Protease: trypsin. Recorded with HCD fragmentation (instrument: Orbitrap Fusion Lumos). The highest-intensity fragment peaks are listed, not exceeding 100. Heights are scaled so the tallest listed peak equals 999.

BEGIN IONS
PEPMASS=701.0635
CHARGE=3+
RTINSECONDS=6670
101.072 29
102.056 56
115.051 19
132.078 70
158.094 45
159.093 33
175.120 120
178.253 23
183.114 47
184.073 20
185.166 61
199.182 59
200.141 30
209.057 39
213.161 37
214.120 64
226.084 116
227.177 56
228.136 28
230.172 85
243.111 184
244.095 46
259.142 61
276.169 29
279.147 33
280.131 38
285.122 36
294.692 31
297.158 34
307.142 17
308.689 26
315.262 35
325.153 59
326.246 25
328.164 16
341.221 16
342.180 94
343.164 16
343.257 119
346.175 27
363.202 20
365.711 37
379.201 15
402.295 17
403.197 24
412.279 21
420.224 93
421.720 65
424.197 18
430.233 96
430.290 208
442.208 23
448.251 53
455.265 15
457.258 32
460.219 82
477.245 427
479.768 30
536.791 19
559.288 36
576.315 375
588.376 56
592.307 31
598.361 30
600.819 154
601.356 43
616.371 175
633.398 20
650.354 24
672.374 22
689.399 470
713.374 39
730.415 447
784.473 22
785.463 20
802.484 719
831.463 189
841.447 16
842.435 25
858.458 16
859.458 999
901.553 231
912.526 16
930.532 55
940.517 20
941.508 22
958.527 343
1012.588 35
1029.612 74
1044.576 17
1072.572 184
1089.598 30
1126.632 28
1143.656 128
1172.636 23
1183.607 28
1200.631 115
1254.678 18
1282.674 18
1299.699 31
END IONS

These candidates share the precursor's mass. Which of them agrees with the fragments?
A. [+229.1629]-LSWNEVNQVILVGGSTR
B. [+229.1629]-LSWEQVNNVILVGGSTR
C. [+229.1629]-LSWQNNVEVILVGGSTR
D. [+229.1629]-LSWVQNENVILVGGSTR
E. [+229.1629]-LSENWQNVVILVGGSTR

The answer is A.

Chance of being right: 99%
Identified fragments: imm(Q) = 101.072 | imm(E) = 102.056 | internal GG = 115.051 | y1-NH3 = 158.094 | imm(W) = 159.093 | y1 = 175.120 | internal VI-CO = 185.166 | internal IL-CO = 199.182 | internal QV-CO = 200.141 | internal VI = 213.161 | internal VN = 214.120 | internal NE-H2O = 226.084 | internal IL = 227.177 | internal QV = 228.136 | tag ion = 230.172 | internal NQ = 243.111 | internal NE = 244.095 | y2-NH3 = 259.142 | y2 = 276.169 | a1 = 315.262 | internal NEV-H2O = 325.153 | internal VIL = 326.246 | internal QVI = 341.221 | internal VNQ = 342.180 | internal NEV = 343.164 | b1 = 343.257 | y3-NH3 = 346.175 | y3 = 363.202 | a2 = 402.295 | y4-NH3 = 403.197 | b2-H2O = 412.279 | y4 = 420.224 | b2 = 430.290 | internal NQVI = 455.265 | y5-NH3 = 460.219 | y5 = 477.245 | y6-NH3 = 559.288 | y6 = 576.315 | a3 = 588.376 | b3-H2O = 598.361 | b3 = 616.371 | y7-NH3 = 672.374 | y7 = 689.399 | b4 = 730.415 | y8-H2O = 784.473 | y8-NH3 = 785.463 | y8 = 802.484 | a5 = 831.463 | b5-H2O = 841.447 | b5-NH3 = 842.435 | b5 = 859.458 | y9 = 901.553 | a6 = 930.532 | b6-H2O = 940.517 | b6-NH3 = 941.508 | b6 = 958.527 | y10-NH3 = 1012.588 | y10 = 1029.612 | a7 = 1044.576 | b7 = 1072.572 | y11-NH3 = 1126.632 | y11 = 1143.656 | a8 = 1172.636 | b8-NH3 = 1183.607 | b8 = 1200.631 | b9-NH3 = 1282.674 | b9 = 1299.699